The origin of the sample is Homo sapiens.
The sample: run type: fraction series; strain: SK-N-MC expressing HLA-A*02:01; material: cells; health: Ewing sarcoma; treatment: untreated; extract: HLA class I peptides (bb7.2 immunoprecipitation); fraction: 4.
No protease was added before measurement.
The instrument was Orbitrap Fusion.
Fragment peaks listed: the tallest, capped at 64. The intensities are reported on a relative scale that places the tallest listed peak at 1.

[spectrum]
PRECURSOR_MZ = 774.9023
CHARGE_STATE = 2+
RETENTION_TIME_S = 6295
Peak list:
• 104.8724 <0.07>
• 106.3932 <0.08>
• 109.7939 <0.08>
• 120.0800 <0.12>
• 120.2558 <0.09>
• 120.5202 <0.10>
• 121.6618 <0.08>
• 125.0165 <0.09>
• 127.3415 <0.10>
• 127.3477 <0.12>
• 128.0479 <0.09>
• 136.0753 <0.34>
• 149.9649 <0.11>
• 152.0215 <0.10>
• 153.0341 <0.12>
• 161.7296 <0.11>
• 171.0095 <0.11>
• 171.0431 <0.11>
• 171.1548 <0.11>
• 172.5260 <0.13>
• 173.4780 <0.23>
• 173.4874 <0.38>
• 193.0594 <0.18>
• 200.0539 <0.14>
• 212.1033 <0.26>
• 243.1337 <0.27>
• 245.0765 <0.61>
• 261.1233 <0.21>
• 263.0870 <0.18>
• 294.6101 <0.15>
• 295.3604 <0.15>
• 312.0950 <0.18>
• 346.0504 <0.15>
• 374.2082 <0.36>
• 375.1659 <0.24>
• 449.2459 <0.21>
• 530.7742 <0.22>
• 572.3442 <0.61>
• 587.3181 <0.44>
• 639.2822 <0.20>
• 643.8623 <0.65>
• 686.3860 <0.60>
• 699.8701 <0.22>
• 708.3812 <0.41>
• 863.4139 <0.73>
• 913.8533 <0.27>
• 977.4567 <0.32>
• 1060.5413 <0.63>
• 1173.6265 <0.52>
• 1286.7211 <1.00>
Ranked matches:
1. PYLVVNPNYLLED (99%)
Modified residues: none
Monoisotopic mass: 1547.7872 Da
Explained intensity: 53%
Bonds covered: 7 of 12
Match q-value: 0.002
Precursor neutral mass: 1547.790 Da
Stretches of unproven order: P1-Y2, P7-Y9, E12-D13
Identified fragments: {"136.0753": "imm Y", "212.1033": "int NP", "243.1337": "int LE", "245.0765": "y2-H2O", "261.1233": "b2", "263.0870": "y2", "374.2082": "b3", "375.1659": "int PNY", "572.3442": "b5", "686.3860": "b6", "863.4139": "y7", "977.4567": "y8", "1060.5413": "b9", "1173.6265": "b10", "1286.7211": "b11"}